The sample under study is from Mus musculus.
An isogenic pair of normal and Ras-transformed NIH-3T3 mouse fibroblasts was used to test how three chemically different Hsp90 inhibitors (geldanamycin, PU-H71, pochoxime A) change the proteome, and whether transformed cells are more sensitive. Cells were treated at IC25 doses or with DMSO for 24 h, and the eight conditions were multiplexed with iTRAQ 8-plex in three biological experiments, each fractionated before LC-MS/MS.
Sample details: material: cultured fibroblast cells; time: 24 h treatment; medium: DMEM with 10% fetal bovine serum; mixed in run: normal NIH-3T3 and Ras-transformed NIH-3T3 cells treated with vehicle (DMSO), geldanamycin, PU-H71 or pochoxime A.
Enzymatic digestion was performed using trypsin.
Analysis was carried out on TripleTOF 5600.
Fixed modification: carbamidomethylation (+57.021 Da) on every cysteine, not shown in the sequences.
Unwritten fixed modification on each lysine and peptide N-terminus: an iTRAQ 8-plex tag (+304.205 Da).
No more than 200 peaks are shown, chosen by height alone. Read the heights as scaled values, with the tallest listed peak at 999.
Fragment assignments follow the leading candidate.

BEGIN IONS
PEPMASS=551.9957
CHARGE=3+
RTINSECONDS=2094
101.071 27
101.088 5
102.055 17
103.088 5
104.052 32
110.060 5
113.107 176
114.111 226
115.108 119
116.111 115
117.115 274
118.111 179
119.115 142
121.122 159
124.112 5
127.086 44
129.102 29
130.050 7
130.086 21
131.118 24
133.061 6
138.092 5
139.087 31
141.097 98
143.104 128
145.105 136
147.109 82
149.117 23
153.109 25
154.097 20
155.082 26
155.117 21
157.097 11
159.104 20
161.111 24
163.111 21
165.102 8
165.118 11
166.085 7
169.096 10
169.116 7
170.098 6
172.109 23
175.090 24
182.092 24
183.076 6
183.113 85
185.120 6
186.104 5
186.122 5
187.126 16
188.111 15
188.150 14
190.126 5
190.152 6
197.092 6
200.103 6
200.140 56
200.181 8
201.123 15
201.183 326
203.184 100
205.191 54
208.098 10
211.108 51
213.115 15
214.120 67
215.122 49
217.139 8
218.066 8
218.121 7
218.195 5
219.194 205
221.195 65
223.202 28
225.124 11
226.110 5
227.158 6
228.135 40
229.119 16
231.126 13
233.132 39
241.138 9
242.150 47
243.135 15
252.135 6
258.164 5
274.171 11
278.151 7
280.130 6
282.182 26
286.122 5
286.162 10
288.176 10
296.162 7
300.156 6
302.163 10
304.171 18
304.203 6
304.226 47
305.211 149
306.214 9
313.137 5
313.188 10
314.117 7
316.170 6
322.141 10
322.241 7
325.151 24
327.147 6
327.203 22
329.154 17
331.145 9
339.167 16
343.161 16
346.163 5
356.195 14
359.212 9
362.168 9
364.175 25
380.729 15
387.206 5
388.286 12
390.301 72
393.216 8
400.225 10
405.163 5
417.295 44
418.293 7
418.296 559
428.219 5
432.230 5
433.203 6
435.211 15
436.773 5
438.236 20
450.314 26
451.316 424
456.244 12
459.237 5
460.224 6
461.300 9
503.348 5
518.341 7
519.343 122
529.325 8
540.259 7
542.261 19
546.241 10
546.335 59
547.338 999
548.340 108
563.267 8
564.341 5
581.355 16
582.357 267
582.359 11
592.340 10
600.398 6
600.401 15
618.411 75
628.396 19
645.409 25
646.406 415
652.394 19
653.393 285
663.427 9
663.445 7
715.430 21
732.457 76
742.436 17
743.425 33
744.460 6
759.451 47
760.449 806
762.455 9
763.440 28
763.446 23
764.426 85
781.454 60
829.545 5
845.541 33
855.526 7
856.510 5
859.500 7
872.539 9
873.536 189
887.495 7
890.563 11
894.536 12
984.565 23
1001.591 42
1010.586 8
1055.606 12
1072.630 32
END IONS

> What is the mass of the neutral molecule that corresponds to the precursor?
The m/z less the proton mass (1.00728), all multiplied by 3, is 1652.965 Da.

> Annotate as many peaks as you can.
mz,ion
451.316,y1+
582.357,y2+
653.393,y3+
327.203,y3++
781.454,y4+
894.536,y5+
418.296,b1+
547.338,b2+
646.406,b3+
760.449,b4+
873.536,b5+
1001.591,b6+
1072.630,b7+
763.440,y4-H2O+
764.426,y4-NH3+
529.325,b2-H2O+
628.396,b3-H2O+
742.436,b4-H2O+
743.425,b4-NH3+
855.526,b5-H2O+
856.510,b5-NH3+
984.565,b6-NH3+
1055.606,b7-NH3+
390.301,a1+
519.343,a2+
618.411,a3+
732.457,a4+
845.541,a5+
172.109,int(QA-CO)
186.122,int(VN-CO)
200.103,int(QA)
200.140,int(NL-CO)
201.123,int(EV-CO)
211.108,int(EV-H2O)
214.120,int(VN)
228.135,int(NL)
229.119,int(EV)
242.150,int(LQ)
313.188,int(LQA)
325.151,int(EVN-H2O)
331.145,int(QAM)
343.161,int(EVN)
456.244,int(EVNL)
101.071,imm Q
102.055,imm E
104.052,imm M
305.211,cleaved tag
113.107,reporter
114.111,reporter
115.108,reporter
116.111,reporter
117.115,reporter
118.111,reporter
119.115,reporter
121.122,reporter
306.214,cleaved tag isotope
548.340,b2+ isotope

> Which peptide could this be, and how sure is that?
{"LEVNLQAMK": "99%"}

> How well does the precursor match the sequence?
Since the calculated m/z is 551.9988, the error works out to -5.6 ppm.

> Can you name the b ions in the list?
b1, b2, b3, b4, b5, b6 and b7.